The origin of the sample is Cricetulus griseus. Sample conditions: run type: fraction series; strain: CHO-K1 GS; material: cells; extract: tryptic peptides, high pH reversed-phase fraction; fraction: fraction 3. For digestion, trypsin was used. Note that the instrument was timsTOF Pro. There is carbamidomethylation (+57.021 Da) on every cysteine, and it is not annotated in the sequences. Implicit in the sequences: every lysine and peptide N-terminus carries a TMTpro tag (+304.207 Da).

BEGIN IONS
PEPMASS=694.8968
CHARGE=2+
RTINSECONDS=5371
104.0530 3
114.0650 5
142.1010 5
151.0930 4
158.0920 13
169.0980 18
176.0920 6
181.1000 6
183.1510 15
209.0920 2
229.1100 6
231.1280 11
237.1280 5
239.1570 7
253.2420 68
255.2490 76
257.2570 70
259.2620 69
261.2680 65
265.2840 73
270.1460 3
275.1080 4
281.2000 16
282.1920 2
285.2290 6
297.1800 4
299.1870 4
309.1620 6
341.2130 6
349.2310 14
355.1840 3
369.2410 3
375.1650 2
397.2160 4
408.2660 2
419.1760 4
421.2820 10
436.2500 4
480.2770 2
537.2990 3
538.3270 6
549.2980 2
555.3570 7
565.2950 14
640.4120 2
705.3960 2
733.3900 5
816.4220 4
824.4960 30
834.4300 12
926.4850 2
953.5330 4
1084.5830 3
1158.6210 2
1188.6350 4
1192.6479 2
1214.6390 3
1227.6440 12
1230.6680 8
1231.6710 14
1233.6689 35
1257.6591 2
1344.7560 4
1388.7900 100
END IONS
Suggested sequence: MEPATPLAVR
Confidence: 90%
Mods: only the fixed ones
Molecular formula: C55[13C]7H106N14[15N]2O17S
Intensity explained: 12%
Cleavages seen: 4 of 9
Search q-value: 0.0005
Observed mass: 1387.779 Da
Residues whose order the peaks leave open: P3-A4, P6-R10
Peak assignments:
555.3570 → y(5)
824.4960 → y(8)
953.5330 → y(9)
436.2500 → b(1)
565.2950 → b(2)
733.3900 → b(4)
834.4300 → b(5)
158.0920 → y(1)-NH3
538.3270 → y(5)-NH3
816.4220 → b(5)-H2O
537.2990 → a(2)
104.0530 → imm(M)